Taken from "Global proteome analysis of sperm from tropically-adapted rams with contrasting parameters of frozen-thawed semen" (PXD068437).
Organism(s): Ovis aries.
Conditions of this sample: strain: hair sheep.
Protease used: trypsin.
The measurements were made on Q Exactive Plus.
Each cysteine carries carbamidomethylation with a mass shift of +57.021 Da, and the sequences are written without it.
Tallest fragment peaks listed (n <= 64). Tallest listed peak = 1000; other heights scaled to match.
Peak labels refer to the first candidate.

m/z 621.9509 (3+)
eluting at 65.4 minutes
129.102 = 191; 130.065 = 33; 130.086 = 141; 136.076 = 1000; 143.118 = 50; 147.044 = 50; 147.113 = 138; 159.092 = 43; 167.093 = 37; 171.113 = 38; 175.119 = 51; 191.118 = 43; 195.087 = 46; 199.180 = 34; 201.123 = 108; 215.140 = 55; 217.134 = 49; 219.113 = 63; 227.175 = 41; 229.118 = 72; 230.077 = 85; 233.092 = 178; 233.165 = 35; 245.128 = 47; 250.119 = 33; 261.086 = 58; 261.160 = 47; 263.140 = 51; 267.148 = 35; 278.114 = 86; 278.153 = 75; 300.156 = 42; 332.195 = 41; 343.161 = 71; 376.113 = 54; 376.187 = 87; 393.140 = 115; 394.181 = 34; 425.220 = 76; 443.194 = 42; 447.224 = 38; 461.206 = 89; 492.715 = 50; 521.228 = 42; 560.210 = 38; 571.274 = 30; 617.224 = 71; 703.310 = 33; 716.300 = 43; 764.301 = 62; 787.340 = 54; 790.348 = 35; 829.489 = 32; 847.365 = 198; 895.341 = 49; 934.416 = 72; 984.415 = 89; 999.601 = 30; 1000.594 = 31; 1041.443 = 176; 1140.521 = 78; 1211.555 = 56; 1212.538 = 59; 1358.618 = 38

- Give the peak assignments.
  y1-H2O	129.10
y1-NH3	130.09
immonium Y	136.08
AV-CO internal	143.12
y1	147.11
GH-CO internal	167.09
AV internal	171.11
FA-CO internal	191.12
GH internal	195.09
DL-CO internal	201.12
FA internal	219.11
DL internal	229.12
ND internal	230.08
LF-CO internal	233.17
a2	250.12
b2-NH3	261.09
LF internal	261.16
b2	278.11
y2	278.15
LFA internal	332.20
y5-H2O(2+)	343.16
b3-NH3	376.11
DLF internal	376.19
b3	393.14
y3	425.22
DLFA internal	447.22
y8(2+)	492.72
y9(2+)	521.23
y5	703.31
y6	790.35
y7	847.37
y8	984.42
y9	1041.44
y10	1140.52
y11	1211.56
y12	1358.62

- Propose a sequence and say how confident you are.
  YNDLFAVGHGSYDFMK [very strong, 99%]

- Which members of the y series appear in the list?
  y1, y2, y3, y5, y6, y7, y8, y9, y10, y11 and y12.